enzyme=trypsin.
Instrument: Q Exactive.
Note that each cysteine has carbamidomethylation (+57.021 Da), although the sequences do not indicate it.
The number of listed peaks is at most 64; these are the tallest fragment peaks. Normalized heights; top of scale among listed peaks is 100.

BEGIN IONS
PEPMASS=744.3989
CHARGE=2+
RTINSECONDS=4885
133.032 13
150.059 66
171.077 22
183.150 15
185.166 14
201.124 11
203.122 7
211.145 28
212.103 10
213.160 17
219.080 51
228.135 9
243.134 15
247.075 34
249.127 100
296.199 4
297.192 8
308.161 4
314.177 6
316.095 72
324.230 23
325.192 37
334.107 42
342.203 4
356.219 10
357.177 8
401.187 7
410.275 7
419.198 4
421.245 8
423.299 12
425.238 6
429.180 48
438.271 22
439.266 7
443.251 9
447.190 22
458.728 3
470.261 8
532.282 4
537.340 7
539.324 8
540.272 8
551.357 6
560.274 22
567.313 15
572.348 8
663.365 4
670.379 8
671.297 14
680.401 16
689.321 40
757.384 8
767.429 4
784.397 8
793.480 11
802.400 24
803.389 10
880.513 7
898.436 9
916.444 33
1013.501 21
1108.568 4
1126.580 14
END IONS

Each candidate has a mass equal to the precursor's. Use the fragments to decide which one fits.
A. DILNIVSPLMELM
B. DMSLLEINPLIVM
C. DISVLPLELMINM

DMSLLEINPLIVM, labeled B.

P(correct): 0.99
Explained peaks:
mz,ion
150.06,y_1
183.15,internal PL-CO
185.17,internal IV-CO
201.12,internal SL
211.15,internal PL
212.10,internal NP
213.16,internal IV
219.08,a_2
228.14,internal IN
243.13,internal LE
247.08,b_2
249.13,y_2
316.10,b_3-H2O
324.23,internal PLI
334.11,b_3
356.22,internal LLE
357.18,internal EIN
419.20,a_4
423.30,internal PLIV
429.18,b_4-H2O
438.27,internal INPL
443.25,internal SLLE
447.19,b_4
470.26,internal LEIN
532.28,a_5
560.27,b_5
572.35,y_5
689.32,b_6
784.40,b_7-H2O
802.40,b_7
898.44,b_8-H2O
916.44,b_8
1013.50,b_9
1108.57,b_10-H2O
1126.58,b_10